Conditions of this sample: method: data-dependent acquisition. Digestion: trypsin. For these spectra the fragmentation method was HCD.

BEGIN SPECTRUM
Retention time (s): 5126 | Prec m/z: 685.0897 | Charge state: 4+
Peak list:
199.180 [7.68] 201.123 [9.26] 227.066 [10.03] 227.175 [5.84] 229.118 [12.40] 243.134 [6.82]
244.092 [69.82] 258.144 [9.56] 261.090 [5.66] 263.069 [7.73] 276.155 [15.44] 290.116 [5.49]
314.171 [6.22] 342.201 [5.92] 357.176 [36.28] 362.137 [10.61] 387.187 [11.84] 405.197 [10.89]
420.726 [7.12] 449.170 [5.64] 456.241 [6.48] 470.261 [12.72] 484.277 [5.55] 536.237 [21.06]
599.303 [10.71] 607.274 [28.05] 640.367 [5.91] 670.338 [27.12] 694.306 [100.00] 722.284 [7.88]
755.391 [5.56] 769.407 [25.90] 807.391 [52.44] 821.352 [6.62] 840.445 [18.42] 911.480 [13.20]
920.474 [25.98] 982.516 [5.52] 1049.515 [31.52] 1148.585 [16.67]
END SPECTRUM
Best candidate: DQIIEAVAAMSVM[Oxidation]DVVELISAMEEK
Certainty: 60%
Lower-ranked matches: DQIIEAVAAM[Oxidation]SVMDVVELISAMEEK, 40%
The site of the modification is ambiguous.
Measured neutral mass: 2736.330 Da
Assignments for the first candidate: int(II-28) at 199.18, int(IS) at 201.12, b2-17 at 227.07, int(II) at 227.18, int(IE) at 243.13, b2 at 244.09, y2-18 at 258.14, int(ME) at 261.09, int(M[Oxidation]D) at 263.07, y2 at 276.16, int(AMS) at 290.12, int(IEA) at 314.17, b3 at 357.18, int(VM[Oxidation]D) at 362.14, y3-18 at 387.19, y3 at 405.20, int(SVM[Oxidation]D) at 449.17, b4 at 470.26, y4 at 536.24, b5 at 599.30, y5 at 607.27, b6 at 670.34, y6 at 694.31, b7 at 769.41, y7 at 807.39, b8 at 840.45, b9 at 911.48, y8 at 920.47, y9 at 1049.52, y10 at 1148.59
Further peaks fit a co-eluting peptide: LDLAAGVDVQISLG (2+), giving b2 at 229.12, b3 at 342.20, b5 at 484.28, b7 at 640.37, b8 at 755.39, b10 at 982.52